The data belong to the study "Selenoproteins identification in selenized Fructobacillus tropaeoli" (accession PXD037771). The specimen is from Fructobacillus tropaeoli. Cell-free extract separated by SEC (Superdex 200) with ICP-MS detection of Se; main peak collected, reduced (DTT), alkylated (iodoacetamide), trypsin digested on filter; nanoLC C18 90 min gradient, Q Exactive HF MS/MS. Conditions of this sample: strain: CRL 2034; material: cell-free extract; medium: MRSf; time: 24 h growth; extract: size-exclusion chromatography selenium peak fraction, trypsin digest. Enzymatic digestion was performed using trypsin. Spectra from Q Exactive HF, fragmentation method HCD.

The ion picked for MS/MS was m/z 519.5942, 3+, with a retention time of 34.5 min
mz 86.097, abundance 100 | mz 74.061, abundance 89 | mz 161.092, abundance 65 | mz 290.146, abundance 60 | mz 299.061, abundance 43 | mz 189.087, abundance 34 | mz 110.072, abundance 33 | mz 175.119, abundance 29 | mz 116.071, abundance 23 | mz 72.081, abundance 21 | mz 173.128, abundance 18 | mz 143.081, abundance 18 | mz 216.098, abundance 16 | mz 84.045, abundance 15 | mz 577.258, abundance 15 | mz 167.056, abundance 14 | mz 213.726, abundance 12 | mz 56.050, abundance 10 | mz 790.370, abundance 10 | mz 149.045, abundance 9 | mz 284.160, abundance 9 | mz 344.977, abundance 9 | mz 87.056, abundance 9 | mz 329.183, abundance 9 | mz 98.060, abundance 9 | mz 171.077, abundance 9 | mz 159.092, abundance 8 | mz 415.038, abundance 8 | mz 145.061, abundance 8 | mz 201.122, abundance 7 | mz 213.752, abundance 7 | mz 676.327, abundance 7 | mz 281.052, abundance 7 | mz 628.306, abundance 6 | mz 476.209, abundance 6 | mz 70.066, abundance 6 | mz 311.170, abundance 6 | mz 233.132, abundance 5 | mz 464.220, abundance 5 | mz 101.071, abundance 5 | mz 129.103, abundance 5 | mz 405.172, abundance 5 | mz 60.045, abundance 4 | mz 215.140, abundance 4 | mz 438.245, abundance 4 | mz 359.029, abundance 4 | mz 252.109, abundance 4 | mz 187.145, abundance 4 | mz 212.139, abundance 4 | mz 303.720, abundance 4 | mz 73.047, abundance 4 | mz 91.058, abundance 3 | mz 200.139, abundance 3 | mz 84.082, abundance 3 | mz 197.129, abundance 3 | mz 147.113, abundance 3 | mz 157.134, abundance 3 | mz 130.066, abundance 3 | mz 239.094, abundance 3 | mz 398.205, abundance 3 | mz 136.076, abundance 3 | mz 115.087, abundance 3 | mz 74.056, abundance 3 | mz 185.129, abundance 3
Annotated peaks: {"175.12": "y1", "290.15": "y2", "405.17": "y3", "476.21": "y4", "577.26": "y5", "676.33": "y6", "790.37": "y7", "464.22": "y8^2", "628.31": "y11^2", "189.09": "b2", "171.08": "b2-18", "284.16": "b3-18", "74.06": "a1", "161.09": "a2", "173.13": "internal-SL-28", "187.15": "internal-LT-28", "197.13": "internal-LT-18", "201.12": "internal-SL", "215.14": "internal-LT", "216.10": "internal-TN", "252.11": "internal-HN", "311.17": "internal-LTN-18", "329.18": "internal-LTN", "60.05": "immonium S", "72.08": "immonium V", "86.10": "immonium L/I", "87.06": "immonium N", "110.07": "immonium H"}
Interpretation: TSLTNLHNVTADDR
Match probability: 0.99
Formula: C63H105N21O25
Calculated mass: 1555.7590 Da
Mass error: +1.1 ppm
Cleavages seen: 10 of 13
Protein: DUF5590 domain-containing protein (FTRO_0011750, A0A3F3H7M5)
Protein positions: 63-76
Protein's organism: Fructobacillus tropaeoli
Precursor neutral mass: 1555.761 Da